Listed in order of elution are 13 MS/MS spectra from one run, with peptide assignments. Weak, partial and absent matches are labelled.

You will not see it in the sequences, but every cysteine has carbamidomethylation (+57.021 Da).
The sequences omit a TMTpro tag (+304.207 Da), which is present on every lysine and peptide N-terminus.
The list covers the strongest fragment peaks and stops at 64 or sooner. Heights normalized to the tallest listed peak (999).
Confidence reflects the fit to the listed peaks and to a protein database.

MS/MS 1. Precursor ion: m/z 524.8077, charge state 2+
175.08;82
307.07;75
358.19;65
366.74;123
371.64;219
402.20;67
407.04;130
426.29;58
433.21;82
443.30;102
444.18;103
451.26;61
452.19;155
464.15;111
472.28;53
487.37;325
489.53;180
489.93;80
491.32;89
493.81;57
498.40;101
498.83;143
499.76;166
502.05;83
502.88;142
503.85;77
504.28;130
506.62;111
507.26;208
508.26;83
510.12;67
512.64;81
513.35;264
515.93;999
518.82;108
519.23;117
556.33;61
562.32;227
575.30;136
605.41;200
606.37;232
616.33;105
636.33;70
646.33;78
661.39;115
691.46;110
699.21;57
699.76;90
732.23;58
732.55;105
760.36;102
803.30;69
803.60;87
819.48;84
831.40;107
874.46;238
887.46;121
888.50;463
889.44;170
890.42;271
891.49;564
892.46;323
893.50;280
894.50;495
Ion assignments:
m/z 175.08: y1 +R
m/z 487.37: y5
m/z 616.33: y6 +E
m/z 433.21: b1 +Q
m/z 562.32: b2 +E
m/z 661.39: b3 +V
m/z 732.55: b4 +A
m/z 803.60: b5 +A
m/z 874.46: b6 +A
m/z 515.93: precursor-H2O++
Best match: QEVAAAR, highly likely, 85% or something else, less likely, 15%
Theoretical neutral mass: 1047.5997 Da
Residues the ladder does not order: none

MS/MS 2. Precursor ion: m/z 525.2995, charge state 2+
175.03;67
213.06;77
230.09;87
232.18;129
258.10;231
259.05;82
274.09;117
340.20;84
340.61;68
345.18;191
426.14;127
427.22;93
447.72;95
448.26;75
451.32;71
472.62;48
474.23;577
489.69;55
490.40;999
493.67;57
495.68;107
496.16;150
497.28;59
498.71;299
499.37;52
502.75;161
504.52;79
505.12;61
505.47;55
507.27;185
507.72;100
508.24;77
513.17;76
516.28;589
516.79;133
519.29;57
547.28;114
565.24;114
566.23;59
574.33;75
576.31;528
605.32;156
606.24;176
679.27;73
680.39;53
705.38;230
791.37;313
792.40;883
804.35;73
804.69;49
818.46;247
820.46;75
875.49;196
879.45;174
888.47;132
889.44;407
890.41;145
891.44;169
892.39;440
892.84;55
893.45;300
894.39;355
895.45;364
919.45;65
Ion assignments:
m/z 175.03: y1 +R
m/z 232.18: y2 +G
m/z 345.18: y3 +L
m/z 474.23: y4 +E
m/z 576.31: b3 +AEA
m/z 705.38: b4 +E
m/z 818.46: b5 +L
m/z 875.49: b6 +G
m/z 516.28: precursor-H2O++
Best match: AEAELGR, about even, 40% or AEAEIGR, less likely, 10% or something else, about even, 50%
The sequence fits with Ile and with Leu.

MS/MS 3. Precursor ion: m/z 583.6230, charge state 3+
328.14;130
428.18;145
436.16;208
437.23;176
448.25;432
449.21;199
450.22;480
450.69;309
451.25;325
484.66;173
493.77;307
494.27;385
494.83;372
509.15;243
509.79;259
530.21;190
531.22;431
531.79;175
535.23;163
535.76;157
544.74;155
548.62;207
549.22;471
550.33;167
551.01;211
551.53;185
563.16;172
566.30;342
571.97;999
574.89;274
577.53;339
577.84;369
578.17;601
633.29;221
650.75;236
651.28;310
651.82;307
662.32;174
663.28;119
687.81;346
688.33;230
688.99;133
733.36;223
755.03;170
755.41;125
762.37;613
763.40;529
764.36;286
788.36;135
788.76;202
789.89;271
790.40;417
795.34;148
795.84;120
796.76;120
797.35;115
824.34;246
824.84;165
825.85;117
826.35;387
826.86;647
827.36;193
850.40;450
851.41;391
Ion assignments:
m/z 448.25: y3 +SWR
m/z 563.16: y4 +D
m/z 662.32: y5 +V
m/z 850.40: y7 +ST
m/z 633.29: b3 +EQA
m/z 762.37: b4 +E
m/z 450.22: b5++ +H
m/z 493.77: b6++ +S
m/z 651.28: b9++ +TVD
m/z 577.84: precursor-H2O+++
Best match: EQAEHSTVDSWR, highly likely, 95%
Theoretical neutral mass: 1747.8450 Da
Residues the ladder does not order: E1-A3, S10-R12

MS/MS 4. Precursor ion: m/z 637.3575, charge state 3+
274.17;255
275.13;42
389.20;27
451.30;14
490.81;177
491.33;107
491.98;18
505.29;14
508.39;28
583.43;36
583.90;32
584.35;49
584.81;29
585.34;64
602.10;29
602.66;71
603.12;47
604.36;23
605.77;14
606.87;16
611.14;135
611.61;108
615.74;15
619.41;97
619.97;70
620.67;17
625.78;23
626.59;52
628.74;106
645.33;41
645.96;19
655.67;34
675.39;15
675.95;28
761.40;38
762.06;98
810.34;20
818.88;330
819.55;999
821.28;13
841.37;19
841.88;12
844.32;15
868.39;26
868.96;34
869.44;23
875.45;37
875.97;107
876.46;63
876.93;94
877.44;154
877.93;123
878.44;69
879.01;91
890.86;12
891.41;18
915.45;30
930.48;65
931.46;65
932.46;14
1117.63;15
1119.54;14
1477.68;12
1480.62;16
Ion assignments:
m/z 274.17: y2 +VR
m/z 389.20: y3 +D
m/z 930.48: y9
m/z 490.81: b4++
m/z 583.43: b6++ +GQ
m/z 761.40: b10++
m/z 818.88: b11++ +D
m/z 868.39: b12++ +V
Best match: GKADGQIAGDDVR, more likely than not, 75% or something else, less likely, 25%

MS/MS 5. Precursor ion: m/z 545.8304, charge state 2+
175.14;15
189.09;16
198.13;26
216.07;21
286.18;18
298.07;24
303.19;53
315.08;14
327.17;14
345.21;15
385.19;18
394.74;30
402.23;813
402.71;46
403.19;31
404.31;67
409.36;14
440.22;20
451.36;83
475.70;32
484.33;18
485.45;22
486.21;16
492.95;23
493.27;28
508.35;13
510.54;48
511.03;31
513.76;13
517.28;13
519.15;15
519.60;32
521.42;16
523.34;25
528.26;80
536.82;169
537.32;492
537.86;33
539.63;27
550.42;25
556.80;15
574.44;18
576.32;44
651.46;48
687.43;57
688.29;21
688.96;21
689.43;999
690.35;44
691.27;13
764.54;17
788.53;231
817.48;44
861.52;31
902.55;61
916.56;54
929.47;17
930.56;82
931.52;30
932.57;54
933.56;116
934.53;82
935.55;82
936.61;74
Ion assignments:
m/z 175.14: y1 +R
m/z 402.23: y4 +AGV
m/z 687.43: y7 +AVD
m/z 404.31: b1 +V
m/z 689.43: b4 +AVD
m/z 817.48: b6 +AG
m/z 916.56: b7 +V
m/z 537.32: precursor-H2O++
m/z 688.29: y7 iso1
m/z 690.35: b4 iso1
Best match: VAVDAGVR, more likely than not, 80% or something else, less likely, 20%

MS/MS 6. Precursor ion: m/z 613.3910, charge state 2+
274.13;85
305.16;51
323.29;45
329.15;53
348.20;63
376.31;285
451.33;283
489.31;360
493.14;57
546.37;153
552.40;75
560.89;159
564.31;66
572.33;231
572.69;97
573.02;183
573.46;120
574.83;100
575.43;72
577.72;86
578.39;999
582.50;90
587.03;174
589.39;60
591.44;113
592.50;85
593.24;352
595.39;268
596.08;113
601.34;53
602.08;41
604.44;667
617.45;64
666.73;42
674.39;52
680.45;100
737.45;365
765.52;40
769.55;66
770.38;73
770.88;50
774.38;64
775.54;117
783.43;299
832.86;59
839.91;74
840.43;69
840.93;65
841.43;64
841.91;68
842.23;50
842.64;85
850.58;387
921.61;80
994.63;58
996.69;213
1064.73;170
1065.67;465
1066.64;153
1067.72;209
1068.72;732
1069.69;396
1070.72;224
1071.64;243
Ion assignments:
m/z 451.33: y1 +K
m/z 552.40: y2 +T
m/z 680.45: y4 +AG
m/z 737.45: y5 +G
m/z 850.58: y6 +L
m/z 376.31: b1 +A
m/z 489.31: b2 +L
m/z 546.37: b3 +G
m/z 617.45: b4 +A
m/z 674.39: b5 +G
m/z 775.54: b6 +T
m/z 591.44: y3-H2O
m/z 348.20: a1
m/z 589.39: a4
m/z 604.44: precursor-H2O++
Best match: ALGAGTK, highly likely, 90%
Theoretical neutral mass: 1224.7687 Da
Residues the ladder does not order: none

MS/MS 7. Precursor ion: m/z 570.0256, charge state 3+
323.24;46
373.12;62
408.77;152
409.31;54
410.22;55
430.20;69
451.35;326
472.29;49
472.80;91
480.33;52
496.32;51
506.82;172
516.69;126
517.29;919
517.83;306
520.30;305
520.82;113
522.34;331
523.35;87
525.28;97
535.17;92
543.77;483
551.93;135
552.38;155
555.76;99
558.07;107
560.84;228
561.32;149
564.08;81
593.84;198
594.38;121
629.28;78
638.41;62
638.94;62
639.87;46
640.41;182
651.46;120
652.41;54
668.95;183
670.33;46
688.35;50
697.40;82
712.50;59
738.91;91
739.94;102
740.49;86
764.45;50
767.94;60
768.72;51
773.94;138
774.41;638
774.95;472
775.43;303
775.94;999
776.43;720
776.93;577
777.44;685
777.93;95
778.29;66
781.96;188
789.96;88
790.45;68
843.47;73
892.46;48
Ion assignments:
m/z 451.35: y1 +K
m/z 522.34: y2 +A
m/z 651.46: y3 +E
m/z 764.45: y4 +L
m/z 892.46: y5 +Q
m/z 408.77: b4++
m/z 472.80: b5++ +Q
m/z 593.84: b7++ +LE
m/z 564.08: precursor-H2O+++
m/z 523.35: y2 iso1
m/z 652.41: y3 iso1
Best match: LRIEQLEAK, more likely than not, 65% or something else, less likely, 35%

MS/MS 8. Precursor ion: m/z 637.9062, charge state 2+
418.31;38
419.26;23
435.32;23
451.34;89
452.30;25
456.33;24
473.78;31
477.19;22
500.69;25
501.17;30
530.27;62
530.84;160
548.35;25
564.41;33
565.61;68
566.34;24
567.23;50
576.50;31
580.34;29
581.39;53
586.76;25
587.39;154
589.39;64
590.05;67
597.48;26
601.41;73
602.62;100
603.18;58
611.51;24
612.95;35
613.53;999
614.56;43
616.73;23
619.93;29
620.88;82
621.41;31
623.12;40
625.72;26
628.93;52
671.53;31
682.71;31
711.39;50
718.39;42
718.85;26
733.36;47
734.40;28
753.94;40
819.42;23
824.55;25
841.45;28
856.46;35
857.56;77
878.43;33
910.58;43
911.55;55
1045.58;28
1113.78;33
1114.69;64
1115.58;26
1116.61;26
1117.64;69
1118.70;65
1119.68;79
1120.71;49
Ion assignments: none
Best match: not identified

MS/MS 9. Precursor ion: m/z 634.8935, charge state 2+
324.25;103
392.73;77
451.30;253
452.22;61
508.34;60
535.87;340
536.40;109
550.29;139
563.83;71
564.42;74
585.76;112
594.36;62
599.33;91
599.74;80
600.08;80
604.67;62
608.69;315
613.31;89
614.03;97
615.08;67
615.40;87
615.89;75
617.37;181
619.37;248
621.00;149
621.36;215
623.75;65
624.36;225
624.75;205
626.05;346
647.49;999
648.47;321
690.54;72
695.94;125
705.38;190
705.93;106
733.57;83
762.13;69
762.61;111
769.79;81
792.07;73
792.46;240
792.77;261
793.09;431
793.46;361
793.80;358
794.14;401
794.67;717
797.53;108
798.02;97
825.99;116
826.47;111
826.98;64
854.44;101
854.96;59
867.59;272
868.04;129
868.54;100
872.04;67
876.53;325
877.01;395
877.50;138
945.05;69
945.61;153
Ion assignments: none
Best match: none found

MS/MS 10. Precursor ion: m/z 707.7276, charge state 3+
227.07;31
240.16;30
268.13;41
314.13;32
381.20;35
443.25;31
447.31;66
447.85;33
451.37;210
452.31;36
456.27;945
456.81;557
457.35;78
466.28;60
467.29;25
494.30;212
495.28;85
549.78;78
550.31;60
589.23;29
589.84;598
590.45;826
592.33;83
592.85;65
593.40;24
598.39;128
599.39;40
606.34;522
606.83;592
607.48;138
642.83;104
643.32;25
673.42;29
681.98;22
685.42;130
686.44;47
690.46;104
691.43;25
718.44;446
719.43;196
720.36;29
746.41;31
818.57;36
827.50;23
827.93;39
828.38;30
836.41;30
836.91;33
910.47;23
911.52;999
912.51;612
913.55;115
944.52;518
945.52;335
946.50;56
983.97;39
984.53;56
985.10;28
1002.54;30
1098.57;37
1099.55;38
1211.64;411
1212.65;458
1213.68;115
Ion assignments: none
Best match: none found

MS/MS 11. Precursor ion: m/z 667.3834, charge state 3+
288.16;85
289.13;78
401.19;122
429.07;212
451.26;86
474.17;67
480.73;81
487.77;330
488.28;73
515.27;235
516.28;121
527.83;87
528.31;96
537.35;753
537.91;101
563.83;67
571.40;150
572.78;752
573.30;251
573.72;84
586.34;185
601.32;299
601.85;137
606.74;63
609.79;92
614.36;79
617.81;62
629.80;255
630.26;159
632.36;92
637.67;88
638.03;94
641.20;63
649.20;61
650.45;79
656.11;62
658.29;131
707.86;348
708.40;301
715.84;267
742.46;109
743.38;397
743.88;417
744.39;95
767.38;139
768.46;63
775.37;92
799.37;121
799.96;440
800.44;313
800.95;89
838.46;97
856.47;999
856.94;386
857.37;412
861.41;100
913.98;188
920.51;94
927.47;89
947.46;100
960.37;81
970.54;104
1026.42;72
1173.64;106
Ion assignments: none
Best match: no reliable match

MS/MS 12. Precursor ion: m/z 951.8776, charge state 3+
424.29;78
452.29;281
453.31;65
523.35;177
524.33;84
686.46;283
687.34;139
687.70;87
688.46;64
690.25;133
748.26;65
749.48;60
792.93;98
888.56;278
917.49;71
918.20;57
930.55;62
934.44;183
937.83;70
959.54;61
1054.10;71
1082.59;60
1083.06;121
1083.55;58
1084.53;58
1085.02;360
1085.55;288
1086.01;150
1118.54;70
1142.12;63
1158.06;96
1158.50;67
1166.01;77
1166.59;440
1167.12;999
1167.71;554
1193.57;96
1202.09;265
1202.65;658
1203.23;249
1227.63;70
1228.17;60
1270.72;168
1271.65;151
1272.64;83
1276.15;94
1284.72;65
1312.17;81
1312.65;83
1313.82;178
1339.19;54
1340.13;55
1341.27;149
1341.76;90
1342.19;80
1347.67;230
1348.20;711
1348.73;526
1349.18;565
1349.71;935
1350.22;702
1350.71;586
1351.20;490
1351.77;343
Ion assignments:
m/z 686.46: y6
m/z 930.55: y8 +ED
m/z 1270.72: y12
m/z 1166.59: y23++
m/z 1202.09: y24++ +A
m/z 452.29: b1 +F
m/z 523.35: b2 +A
m/z 748.26: b5 +PAG
m/z 792.93: b13++
m/z 1085.02: b19++
m/z 1340.13: b24++
m/z 1085.55: y10-NH3
m/z 918.20: b16-H2O++
m/z 424.29: a1
m/z 453.31: b1 iso1
m/z 687.34: y6 iso1
m/z 1271.65: y12 iso1
Best match: FAPAGPLPSIATRPATAEDLTAILR, about even, 60% or something else, about even, 40%

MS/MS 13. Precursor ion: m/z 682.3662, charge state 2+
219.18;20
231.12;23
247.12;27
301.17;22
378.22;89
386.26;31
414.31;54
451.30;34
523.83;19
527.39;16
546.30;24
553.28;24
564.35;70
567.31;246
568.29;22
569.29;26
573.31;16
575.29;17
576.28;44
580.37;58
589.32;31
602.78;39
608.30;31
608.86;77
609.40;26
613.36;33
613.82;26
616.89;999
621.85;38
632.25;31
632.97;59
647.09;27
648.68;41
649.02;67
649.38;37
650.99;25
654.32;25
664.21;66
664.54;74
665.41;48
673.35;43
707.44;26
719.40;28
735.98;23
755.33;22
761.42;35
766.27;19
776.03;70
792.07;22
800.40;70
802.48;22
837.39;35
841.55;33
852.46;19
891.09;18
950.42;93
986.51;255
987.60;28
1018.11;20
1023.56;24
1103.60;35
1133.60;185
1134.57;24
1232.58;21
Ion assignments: none
Best match: unassigned

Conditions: Organism of origin: Streptomyces formicae. Sample details: material: whole-cell biomass; medium: SFM agar; time: 5 days growth. The protein sample was treated with trypsin for digestion. Acquisition: CID on Orbitrap Eclipse. Fragment m/z values are accurate only to about 0.5.